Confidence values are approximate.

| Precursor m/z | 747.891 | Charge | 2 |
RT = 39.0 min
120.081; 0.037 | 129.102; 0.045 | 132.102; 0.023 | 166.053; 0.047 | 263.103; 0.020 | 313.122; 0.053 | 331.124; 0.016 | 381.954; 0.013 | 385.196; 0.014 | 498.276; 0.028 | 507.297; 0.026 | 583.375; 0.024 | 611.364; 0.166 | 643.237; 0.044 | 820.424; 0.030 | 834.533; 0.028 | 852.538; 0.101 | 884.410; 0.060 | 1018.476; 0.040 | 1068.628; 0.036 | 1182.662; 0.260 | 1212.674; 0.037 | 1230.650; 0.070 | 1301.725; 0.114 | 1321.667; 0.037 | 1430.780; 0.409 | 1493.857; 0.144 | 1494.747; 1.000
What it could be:
1) NNRLIKLSQDFM(ox): confident
Bonds covered: 6 of 11; Source protein: NHL repeat-containing protein 3 (NHLRC3, Q5JS37); Protein's organism: Homo sapiens; Neutral mass: 1493.767 Da
Marked peaks: 120.081 [imm(F)], 166.053 [y1], 313.122 [y2], 331.124 [internal-SQD], 385.196 [b3], 498.276 [b4], 611.364 [b5], 643.237 [y5], 820.424 [y7-CH4SO], 834.533 [b7-H2O], 852.538 [b7], 884.410 [y7], 1182.662 [b10]

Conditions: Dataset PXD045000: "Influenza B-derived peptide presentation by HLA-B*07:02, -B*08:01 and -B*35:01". Sample origin: Homo sapiens. Recorded for this sample: strain: C1R.B*07:02; material: B-lymphoblastoid cells; genotype: transfected with HLA-B*07:02; treatment: uninfected; extract: HLA class I peptides immunopurified with W6/32 antibody; fraction: pool 6. Protease treatment was omitted before the peptides were measured. The instrument used was Q Exactive.